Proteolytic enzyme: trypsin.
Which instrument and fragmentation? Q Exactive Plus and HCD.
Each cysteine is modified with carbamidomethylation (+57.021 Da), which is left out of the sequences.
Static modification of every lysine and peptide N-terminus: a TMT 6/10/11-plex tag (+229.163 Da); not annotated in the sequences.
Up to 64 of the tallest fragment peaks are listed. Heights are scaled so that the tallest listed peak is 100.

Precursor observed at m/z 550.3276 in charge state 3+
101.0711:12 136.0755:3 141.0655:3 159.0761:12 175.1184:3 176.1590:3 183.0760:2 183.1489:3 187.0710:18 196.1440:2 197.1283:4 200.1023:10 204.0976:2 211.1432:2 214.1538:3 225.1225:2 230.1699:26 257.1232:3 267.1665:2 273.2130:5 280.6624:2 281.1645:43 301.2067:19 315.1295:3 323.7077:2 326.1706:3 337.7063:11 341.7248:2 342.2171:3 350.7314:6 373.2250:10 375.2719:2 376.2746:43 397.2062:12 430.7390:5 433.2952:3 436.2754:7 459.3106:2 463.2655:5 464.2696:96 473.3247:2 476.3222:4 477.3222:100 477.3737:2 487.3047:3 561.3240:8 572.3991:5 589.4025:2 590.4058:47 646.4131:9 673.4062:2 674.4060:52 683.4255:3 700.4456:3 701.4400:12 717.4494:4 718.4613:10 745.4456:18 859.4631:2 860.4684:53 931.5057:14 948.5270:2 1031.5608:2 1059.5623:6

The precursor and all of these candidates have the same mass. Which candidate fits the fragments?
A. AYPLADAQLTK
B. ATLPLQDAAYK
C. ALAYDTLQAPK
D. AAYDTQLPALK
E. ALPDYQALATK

A, AYPLADAQLTK. Matching the b and y ions to the spectrum gives 12 for A, 2 for B, 3 for C, 2 for D and 3 for E.

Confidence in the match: 0.99
Interpreted peaks: 101.07 (Imm-Q); 136.08 (Imm-Y); 159.08 (int AD-28); 183.15 (int PL-28); 187.07 (int AD); 200.10 (int AQ); 211.14 (int PL); 230.17 (intact tag); 273.21 (a1); 301.21 (b1); 315.13 (int DAQ); 350.73 (y4-18^2); 376.27 (y1); 397.21 (int PLAD); 436.28 (a2); 459.31 (y2-18); 464.27 (b2); 477.32 (y2); 561.32 (b3); 572.40 (y3-18); 590.41 (y3); 646.41 (a4); 674.41 (b4); 701.44 (y4-17); 717.45 (a5); 718.46 (y4); 745.45 (b5); 860.47 (b6); 931.51 (b7); 1059.56 (b8)